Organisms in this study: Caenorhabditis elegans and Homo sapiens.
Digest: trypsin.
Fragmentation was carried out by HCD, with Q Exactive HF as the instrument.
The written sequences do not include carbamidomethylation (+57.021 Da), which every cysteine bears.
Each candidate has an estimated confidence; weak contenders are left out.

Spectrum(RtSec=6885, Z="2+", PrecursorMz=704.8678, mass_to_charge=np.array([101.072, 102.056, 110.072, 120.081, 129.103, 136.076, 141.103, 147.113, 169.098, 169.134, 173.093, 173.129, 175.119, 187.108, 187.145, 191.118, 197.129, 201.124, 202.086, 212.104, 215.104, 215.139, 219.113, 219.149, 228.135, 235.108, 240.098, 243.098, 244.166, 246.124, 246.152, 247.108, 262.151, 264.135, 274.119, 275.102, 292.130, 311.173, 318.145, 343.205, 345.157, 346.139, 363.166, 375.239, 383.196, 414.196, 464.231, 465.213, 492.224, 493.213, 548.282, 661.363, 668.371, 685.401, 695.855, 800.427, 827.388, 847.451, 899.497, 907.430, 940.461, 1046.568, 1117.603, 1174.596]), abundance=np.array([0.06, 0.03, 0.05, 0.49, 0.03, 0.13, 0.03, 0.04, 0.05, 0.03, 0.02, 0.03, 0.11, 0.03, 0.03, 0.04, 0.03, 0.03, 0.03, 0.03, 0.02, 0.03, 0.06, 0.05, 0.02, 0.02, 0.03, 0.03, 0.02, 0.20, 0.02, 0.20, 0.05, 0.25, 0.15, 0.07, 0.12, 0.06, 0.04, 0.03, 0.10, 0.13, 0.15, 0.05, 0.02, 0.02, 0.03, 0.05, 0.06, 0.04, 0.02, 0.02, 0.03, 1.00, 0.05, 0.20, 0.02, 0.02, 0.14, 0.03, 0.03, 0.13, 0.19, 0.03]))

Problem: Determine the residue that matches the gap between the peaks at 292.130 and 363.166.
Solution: Between the peaks lies a gap of 71.036, matching alanine (A), for which the residue mass is 71.037.

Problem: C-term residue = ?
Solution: Residue: arginine (R).

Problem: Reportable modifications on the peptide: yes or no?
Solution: No, none.

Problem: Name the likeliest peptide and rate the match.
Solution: QYAFVDPNVISR
Confidence in the match: 0.99

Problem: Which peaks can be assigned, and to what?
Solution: 101.07 = a1, 120.08 = immonium F, 136.08 = immonium Y, 173.13 = int(IS-CO), 175.12 = y1, 187.11 = int(VD-CO), 191.12 = int(AF-CO), 201.12 = int(IS), 212.10 = int(PN), 215.10 = int(VD), 219.11 = int(AF), 235.11 = int(YA), 262.15 = y2, 264.14 = a2, 274.12 = b2-H2O, 275.10 = b2-NH3, 292.13 = b2, 311.17 = int(PNV), 343.21 = y6++, 345.16 = b3-H2O, 346.14 = b3-NH3, 363.17 = b3, 375.24 = y3, 492.22 = b4-H2O, 493.21 = b4-NH3, 668.37 = y6-NH3, 685.40 = y6, 695.86 = prec-H2O++, 800.43 = y7, 899.50 = y8, 1046.57 = y9, 1117.60 = y10

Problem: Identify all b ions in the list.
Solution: b2 and b3.

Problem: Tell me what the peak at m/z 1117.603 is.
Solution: The ion y10 accounts for m/z 1117.603: the last 10 residues (AFVDPNVISR), charge 1+.

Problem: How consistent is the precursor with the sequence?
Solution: The mass error is +4.5 ppm, as the calculated m/z is 704.8646.